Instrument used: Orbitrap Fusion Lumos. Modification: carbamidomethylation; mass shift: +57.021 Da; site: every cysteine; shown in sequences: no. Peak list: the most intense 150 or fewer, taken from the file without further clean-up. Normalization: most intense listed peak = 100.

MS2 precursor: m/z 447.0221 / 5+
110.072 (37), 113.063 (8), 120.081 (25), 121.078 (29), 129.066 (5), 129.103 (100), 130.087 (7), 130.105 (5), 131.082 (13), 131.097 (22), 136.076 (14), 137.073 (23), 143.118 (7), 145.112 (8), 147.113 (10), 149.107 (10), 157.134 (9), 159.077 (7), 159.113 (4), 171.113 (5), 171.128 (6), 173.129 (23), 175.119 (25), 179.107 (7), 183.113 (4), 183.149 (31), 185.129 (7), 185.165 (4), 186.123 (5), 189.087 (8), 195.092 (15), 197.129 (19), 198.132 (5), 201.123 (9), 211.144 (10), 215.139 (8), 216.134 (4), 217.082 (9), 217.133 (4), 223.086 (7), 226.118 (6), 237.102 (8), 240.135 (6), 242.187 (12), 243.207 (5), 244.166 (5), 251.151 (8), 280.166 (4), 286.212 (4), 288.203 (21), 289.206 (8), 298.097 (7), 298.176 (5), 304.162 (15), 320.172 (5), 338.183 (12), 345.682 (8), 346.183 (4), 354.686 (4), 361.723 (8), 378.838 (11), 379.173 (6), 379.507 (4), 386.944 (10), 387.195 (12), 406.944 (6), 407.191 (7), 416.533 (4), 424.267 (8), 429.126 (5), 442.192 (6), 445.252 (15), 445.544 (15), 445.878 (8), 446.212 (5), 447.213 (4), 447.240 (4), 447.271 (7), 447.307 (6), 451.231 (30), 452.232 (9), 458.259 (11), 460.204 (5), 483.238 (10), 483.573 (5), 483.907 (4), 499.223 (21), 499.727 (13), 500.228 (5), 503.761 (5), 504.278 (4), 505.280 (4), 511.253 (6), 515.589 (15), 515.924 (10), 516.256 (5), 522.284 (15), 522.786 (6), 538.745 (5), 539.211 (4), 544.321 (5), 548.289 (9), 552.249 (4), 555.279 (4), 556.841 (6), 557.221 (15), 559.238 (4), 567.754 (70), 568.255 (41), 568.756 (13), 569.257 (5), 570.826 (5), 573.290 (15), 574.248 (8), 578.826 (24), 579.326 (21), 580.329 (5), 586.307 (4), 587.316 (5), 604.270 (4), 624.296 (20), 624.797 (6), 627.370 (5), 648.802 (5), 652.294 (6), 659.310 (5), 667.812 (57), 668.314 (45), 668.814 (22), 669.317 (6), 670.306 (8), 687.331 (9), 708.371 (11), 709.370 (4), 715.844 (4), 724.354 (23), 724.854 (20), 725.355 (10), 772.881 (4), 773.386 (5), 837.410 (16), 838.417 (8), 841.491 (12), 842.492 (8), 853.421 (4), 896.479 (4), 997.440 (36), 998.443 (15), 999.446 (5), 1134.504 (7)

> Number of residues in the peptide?
It contains 18 residues.

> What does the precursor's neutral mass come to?
Subtract 1.00728 from the m/z and multiply the result by 5: 2230.074 Da.

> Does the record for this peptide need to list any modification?
Nope.

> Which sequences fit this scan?
1. LKSEDNPLSLHCEEKFER 99%

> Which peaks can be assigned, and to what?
{"110.072": "H immonium", "120.081": "F immonium", "175.119": "y1", "226.118": "y3^2", "242.187": "b2", "280.166": "PLS-H2O internal", "298.176": "PLS internal", "304.162": "y2", "320.172": "SLH-H2O internal", "338.183": "SLH internal", "345.682": "y5-H2O^2", "346.183": "y5-H2O^2 13C", "354.686": "y5^2", "378.838": "y8^3", "379.173": "y8^3 13C", "379.507": "y8^3 13C2", "416.533": "y9^3", "451.231": "y3", "452.232": "y3 13C", "458.259": "b4", "460.204": "KSED internal", "483.238": "y11^3", "483.573": "y11^3 13C", "483.907": "y11^3 13C2", "499.223": "y7^2", "499.727": "y7^2 13C", "500.228": "y7^2 13C2", "515.589": "y12^3", "515.924": "y12^3 13C", "516.256": "y12^3 13C2", "555.279": "b5-H2O", "559.238": "y8-NH3^2", "567.754": "y8^2", "568.255": "y8^2 13C", "568.756": "y8^2 13C2", "569.257": "y8^2 13C3", "573.290": "b5", "624.296": "y9^2", "624.797": "y9^2 13C", "667.812": "y10^2", "668.314": "y10^2 13C", "668.814": "y10^2 13C2", "669.317": "y10^2 13C3", "670.306": "b6-NH3", "687.331": "b6", "708.371": "y5", "709.370": "y5 13C", "715.844": "y11-NH3^2", "724.354": "y11^2", "724.854": "y11^2 13C", "725.355": "y11^2 13C2", "772.881": "y12^2", "773.386": "y12^2 13C", "837.410": "y6", "838.417": "y6 13C", "997.440": "y7", "998.443": "y7 13C", "999.446": "y7 13C2", "1134.504": "y8"}

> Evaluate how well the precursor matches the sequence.
The m/z should be 447.0210 in theory, so the error is +2.4 ppm.

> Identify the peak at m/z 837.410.
m/z 837.410 corresponds to y6, i.e. the last 6 residues (EEKFER), charge 1+.

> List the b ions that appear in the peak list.
b2, b4, b5 and b6.